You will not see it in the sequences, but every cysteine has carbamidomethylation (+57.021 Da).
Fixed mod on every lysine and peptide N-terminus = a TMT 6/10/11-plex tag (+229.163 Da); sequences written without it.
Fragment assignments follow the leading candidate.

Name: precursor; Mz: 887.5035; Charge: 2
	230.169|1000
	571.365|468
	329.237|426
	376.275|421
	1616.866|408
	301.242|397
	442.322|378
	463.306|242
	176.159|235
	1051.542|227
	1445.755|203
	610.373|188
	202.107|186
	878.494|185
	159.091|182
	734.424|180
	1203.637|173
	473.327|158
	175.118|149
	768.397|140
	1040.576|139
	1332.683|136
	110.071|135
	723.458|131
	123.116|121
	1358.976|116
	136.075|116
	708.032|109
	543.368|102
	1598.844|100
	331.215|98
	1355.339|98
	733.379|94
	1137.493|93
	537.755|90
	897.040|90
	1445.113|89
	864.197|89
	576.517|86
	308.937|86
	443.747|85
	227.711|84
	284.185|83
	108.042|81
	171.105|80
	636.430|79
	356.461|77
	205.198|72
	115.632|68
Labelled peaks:
  376.275 y1 +K
  463.306 y2 +S
  610.373 y3 +F
  723.458 y4 +L
  1040.576 y7 +TSE
  1203.637 y8 +Y
  1332.683 y9 +E
  1445.755 y10 +L
  329.237 b1 +V
  442.322 b2 +L
  571.365 b3 +E
  734.424 b4 +Y
  1051.542 b7 +TSE
  301.242 a1
  543.368 a3
  878.494 precursor-18(2+)
  136.075 Y immonium
  230.169 cleaved tag
Peptide: VLEYTSELFSK
Confidence: almost certain
Other contenders: none
Modified residues: only the fixed ones
Error: -2.3 ppm
Bond coverage: 8 of 10
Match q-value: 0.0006
Protein match: Vacuolar protein sorting-associated protein 35 (NEMVEDRAFT_v1g161846, A7RRD4)
Protein positions: 344-354
Measured neutral mass: 1772.992 Da
Residues the ladder does not order: T5-E7

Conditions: Sample origin: Nematostella vectensis. Recorded for this sample: material: decellularized mesoglea (extracellular matrix). Protease used: trypsin. The data come from Q Exactive.